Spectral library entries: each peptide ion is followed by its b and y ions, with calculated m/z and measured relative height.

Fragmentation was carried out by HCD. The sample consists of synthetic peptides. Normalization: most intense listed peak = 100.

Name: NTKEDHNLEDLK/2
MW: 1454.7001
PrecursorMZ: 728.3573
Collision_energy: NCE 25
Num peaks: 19
147.113 67 y1
216.098 18 b2
260.197 100 y2
375.224 22 y3
473.235 17 b4
588.262 33 b5
598.763 23 b10(2+)
620.812 84 y10(2+)
655.305 33 b11(2+)
671.336 42 y11(2+)
725.321 16 b6
731.393 21 y6
868.452 41 y7
952.448 15 b8
983.479 20 y8
1112.522 54 y9
1196.518 92 b10
1240.617 27 y10
1309.602 47 b11

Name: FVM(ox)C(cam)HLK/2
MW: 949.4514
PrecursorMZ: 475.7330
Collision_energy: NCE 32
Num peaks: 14
147.113 18 y1
247.144 28 b2
260.197 12 y2
279.147 1 y4(2+)
346.138 2 b5(2+)
352.665 13 y5(2+)
394.180 5 b3
397.256 19 y3
402.199 32 y6(2+)
554.210 1 b4
557.286 27 y4
691.269 7 b5
704.322 100 y5
803.390 25 y6

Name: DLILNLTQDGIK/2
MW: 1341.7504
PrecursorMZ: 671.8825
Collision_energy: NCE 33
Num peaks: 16
147.113 12 y1
229.118 100 b2
260.197 2 y2
317.218 16 y3
342.202 49 b3
432.245 11 y4
455.286 4 b4
501.285 2 y9(2+)
560.304 11 y5
569.329 4 b5
661.352 40 y6
682.413 4 b6
774.436 26 y7
888.479 65 y8
1001.563 64 y9
1114.647 11 y10

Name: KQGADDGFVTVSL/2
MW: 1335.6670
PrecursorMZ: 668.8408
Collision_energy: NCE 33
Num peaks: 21
132.102 21 y1
219.134 100 y2
257.161 3 b2
314.182 1 b3
318.202 6 y3
336.651 1 b7(2+)
385.219 3 b4
410.185 5 b8(2+)
419.250 2 y4
459.719 3 b9(2+)
500.246 7 b5
510.243 21 b10(2+)
559.777 1 b11(2+)
603.293 3 b12(2+)
615.273 9 b6
672.295 22 b7
819.363 65 b8
918.432 32 b9
1019.479 25 b10
1118.548 8 b11
1205.580 1 b12

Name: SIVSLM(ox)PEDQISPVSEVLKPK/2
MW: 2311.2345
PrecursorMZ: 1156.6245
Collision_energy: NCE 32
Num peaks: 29
147.113 6 y1
201.123 45 b2
244.166 63 y2
300.192 28 b3
372.261 25 y3
387.224 27 b4
485.345 12 y4
500.308 17 b5
584.413 9 y5
647.343 17 b6
713.456 3 y6
720.409 2 y13(2+)
800.488 14 y7
833.457 39 y15(2+)
873.439 1 b8
906.974 17 y16(2+)
963.516 4 y17(2+)
996.609 35 y9
1007.032 13 y18(2+)
1056.567 7 y19(2+)
1083.641 48 y10
1196.725 17 y11
1229.608 4 b11
1316.640 3 b12
1324.783 15 y12
1439.810 11 y13
1568.853 4 y14
1665.906 100 y15
1812.941 10 y16

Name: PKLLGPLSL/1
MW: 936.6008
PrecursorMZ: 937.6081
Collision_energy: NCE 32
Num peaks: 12
226.155 85 b2
339.239 84 b3
429.271 83 y4
452.323 100 b4
486.292 85 y5
509.345 94 b5
599.376 47 y6
606.397 28 b6
712.460 32 y7
719.481 67 b7
806.513 88 b8
840.555 18 y8

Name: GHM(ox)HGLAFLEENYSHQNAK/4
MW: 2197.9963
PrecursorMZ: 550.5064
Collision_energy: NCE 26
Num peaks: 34
147.113 11 y1
195.088 6 b2
218.150 3 y2
240.095 12 b4(2+)
268.605 20 b5(2+)
325.147 46 b6(2+)
332.193 10 y3
342.675 10 y6(2+)
360.666 53 b7(2+)
424.206 4 y7(2+)
434.200 53 b8(2+)
444.877 9 y11(3+)
460.251 9 y4
479.182 5 b4
481.228 17 y8(2+)
490.742 43 b9(2+)
493.900 19 y12(3+)
536.203 9 b5
545.749 23 y9(2+)
555.263 25 b10(2+)
597.310 20 y5
610.271 88 y10(2+)
619.785 16 b11(2+)
649.287 16 b6
666.813 100 y11(2+)
668.979 15 y17(3+)
676.806 21 b12(2+)
684.342 31 y6
720.325 32 b7
740.347 89 y12(2+)
775.865 84 y13(2+)
847.406 13 y7
867.393 19 b8
961.449 4 y8

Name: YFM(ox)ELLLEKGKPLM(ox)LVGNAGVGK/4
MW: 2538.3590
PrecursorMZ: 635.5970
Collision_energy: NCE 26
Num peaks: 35
147.113 3 y1
204.134 6 y2
311.139 14 b2
431.261 1 y5
458.174 4 b3
481.260 1 y10(2+)
495.625 2 y15(3+)
545.304 2 y6
575.970 1 b14(3+)
576.334 4 y17(3+)
586.329 3 y12(2+)
602.326 17 y7
613.665 3 b15(3+)
614.029 6 y18(3+)
646.688 3 b16(3+)
651.724 7 y19(3+)
678.887 6 y14(2+)
694.738 15 y20(3+)
700.301 3 b5
701.394 5 y8
727.388 1 b19(3+)
733.392 2 b12(2+)
742.935 6 y15(2+)
743.750 100 y21(3+)
746.395 2 b20(3+)
779.418 1 b21(3+)
792.773 37 y22(3+)
798.425 1 b22(3+)
807.456 7 y16(2+)
813.385 3 b6
814.478 7 y9
863.998 5 y17(2+)
920.540 4 y18(2+)
926.469 1 b7
1171.650 2 y12

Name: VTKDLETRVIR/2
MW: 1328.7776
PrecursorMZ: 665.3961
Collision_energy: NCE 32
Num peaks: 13
175.119 62 y1
201.123 9 b2
322.714 9 y5(2+)
387.271 6 y3
443.777 100 y7(2+)
501.291 12 y8(2+)
557.329 7 b5
565.338 15 y9(2+)
615.862 17 y10(2+)
644.420 15 y5
886.547 7 y7
1042.589 6 b9
1155.673 25 b10

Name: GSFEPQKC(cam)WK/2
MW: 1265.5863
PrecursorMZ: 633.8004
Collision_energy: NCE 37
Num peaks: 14
145.061 7 b2
147.113 34 y1
292.129 11 b3
333.192 14 y2
421.172 7 b4
423.718 36 y6(2+)
493.223 41 y3
621.318 32 y4
749.376 8 y5
846.429 100 y6
934.409 4 b8
975.472 7 y7
1120.488 3 b9
1122.540 3 y8

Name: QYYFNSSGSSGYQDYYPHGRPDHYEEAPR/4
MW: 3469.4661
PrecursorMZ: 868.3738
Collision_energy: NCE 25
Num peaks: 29
292.129 28 b2
455.193 29 b3
520.915 20 y13(3+)
575.269 12 y14(3+)
629.624 10 y15(3+)
663.813 17 y11(2+)
710.652 10 y17(3+)
732.342 10 y12(2+)
765.007 12 y18(3+)
780.869 100 y13(2+)
784.014 11 y19(3+)
813.025 24 y20(3+)
842.035 18 y21(3+)
861.042 32 y22(3+)
862.400 63 y14(2+)
890.053 49 y23(3+)
890.368 65 b7
901.416 22 y7
919.064 51 y24(3+)
943.932 28 y15(2+)
957.078 52 y25(3+)
957.400 69 b24(3+)
1001.446 33 y16(2+)
1006.101 22 y26(3+)
1060.455 22 y27(3+)
1065.475 24 y17(2+)
1219.033 11 y20(2+)
1262.549 9 y21(2+)
1291.060 9 y22(2+)

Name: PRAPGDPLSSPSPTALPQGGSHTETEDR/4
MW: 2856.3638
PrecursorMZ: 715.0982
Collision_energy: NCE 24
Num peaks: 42
175.119 6 y1
254.161 1 b2
290.146 4 y2
297.653 3 b6(2+)
325.198 2 b3
346.180 11 b7(2+)
402.722 21 b8(2+)
438.529 3 y12(3+)
446.238 18 b9(2+)
479.272 1 b5
489.754 19 b10(2+)
538.280 10 b11(2+)
544.734 1 y10(2+)
565.936 73 y16(3+)
581.796 28 b12(2+)
594.299 38 b6
594.947 6 y17(3+)
627.298 100 y18(3+)
630.323 3 b13(2+)
649.279 2 y5
656.308 31 y19(3+)
657.289 46 y12(2+)
680.846 4 b14(2+)
685.319 6 y20(3+)
691.352 11 b7
703.355 2 b22(3+)
713.831 13 y13(2+)
749.350 13 y14(2+)
755.365 9 y22(3+)
772.907 6 b16(2+)
799.874 7 y15(2+)
804.436 18 b8
848.400 75 y16(2+)
891.468 14 b9
891.916 21 y17(2+)
940.443 68 y18(2+)
978.500 34 b10
983.959 12 y19(2+)
1027.475 16 y20(2+)
1088.460 2 y10
1162.585 8 b12
1313.572 13 y12

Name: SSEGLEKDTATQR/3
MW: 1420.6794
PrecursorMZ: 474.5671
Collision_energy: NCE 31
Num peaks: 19
175.071 34 b2
175.119 8 y1
202.616 2 y3(2+)
303.178 7 y2
361.135 2 b4
404.225 31 y3
410.220 15 y7(2+)
423.696 2 b8(2+)
474.741 27 y8(2+)
475.262 73 y4
531.283 11 y9(2+)
559.794 100 y10(2+)
576.310 22 y5
624.315 70 y11(2+)
667.831 37 y12(2+)
691.337 30 y6
819.432 14 y7
846.384 2 b8
948.474 7 y8